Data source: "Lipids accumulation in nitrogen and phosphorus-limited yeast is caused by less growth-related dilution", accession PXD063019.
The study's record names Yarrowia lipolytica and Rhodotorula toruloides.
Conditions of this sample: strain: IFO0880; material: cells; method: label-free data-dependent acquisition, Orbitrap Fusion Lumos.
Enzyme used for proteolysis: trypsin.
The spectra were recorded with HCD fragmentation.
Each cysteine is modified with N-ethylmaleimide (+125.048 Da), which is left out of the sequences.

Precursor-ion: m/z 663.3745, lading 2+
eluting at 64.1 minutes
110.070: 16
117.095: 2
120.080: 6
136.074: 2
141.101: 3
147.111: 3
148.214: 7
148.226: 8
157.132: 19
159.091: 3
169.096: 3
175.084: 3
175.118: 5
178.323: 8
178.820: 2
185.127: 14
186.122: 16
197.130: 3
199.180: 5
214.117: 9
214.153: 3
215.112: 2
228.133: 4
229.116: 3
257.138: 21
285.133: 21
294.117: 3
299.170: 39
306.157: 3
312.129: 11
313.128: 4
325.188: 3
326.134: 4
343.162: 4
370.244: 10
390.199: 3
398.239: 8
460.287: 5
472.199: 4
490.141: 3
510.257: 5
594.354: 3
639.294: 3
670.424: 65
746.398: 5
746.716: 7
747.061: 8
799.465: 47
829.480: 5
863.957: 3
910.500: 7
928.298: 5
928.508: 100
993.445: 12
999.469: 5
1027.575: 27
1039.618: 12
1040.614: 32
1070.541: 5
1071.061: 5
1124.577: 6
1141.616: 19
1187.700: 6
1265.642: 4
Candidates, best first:
#1 ALNVEEPITALR 0.99
Modifications: none
Theoretical neutral mass: 1324.7351 Da
Precursor mass error: -0.5 ppm
Bonds covered: 7 of 11
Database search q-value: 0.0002
Protein match: 28 kDa ribonucleo protein (FGENESH: predicted gene_5.186, A0A0K3CE30)
Position in protein: 95-106
Observed mass: 1324.734 Da
What each peak is: y1 at 175.118, y4 at 460.287, y6 at 670.424, y7 at 799.465, y8 at 928.508, y9 at 1027.575, y10 at 1141.616, b2 at 185.127, b3 at 299.170, b4 at 398.239, y8-H2O at 910.500, b5-NH3 at 510.257, b6-NH3 at 639.294, a2 at 157.132, a4 at 370.244, NV-CO internal at 186.122, NV internal at 214.117, LN internal at 228.133, VE internal at 229.116, NVE internal at 343.162